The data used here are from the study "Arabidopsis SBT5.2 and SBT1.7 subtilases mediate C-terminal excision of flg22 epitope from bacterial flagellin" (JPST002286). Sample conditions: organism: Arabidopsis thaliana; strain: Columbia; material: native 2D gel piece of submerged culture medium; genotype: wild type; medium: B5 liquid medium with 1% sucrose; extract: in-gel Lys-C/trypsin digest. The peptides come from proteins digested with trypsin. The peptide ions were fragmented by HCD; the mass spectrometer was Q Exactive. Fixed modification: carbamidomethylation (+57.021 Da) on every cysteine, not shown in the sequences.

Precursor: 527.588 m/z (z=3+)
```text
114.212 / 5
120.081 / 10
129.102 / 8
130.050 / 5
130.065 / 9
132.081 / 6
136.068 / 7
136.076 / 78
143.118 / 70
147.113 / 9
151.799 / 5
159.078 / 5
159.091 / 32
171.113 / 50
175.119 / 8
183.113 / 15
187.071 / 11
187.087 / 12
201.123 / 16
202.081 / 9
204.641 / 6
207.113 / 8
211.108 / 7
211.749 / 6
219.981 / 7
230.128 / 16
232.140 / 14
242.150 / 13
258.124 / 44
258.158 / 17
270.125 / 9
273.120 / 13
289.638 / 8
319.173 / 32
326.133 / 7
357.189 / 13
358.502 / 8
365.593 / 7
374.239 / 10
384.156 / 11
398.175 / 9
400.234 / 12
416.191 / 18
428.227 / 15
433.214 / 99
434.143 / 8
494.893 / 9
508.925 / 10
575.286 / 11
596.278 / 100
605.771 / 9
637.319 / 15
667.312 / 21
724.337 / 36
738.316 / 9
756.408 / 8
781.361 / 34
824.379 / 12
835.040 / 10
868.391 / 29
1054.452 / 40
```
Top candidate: AVAWVGESGGAYNSGR (almost certain, 99%)
Calculated monoisotopic mass: 1579.7379 Da; Share of listed intensity explained: 72%; Bonds covered: 13 of 15; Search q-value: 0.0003; Measured neutral mass: 1579.742 Da; Residues whose order the peaks leave open: A1-V2, G6-E7
Peaks accounted for:
- y5+, 596.28
- y4+, 433.21
- Y immonium, 136.08
- a2+, 143.12
- b2+, 171.11
- AW internal, 258.12
- y11+, 1054.45
- y7+, 724.34
- y8+, 781.36
- y3+, 319.17
- W immonium, 159.09
- y9+, 868.39
- y6+, 667.31
- y4-NH3+, 416.19
- AW-CO internal, 230.13
- b4+, 428.23
- y2+, 232.14
- b3+, 242.15
- SGGA internal, 273.12
- VAW internal, 357.19
- a4+, 400.23
- GE internal, 187.07
- NS internal, 202.08
- y5-H2O++, 289.64
- y1+, 175.12
- GE-CO internal, 159.08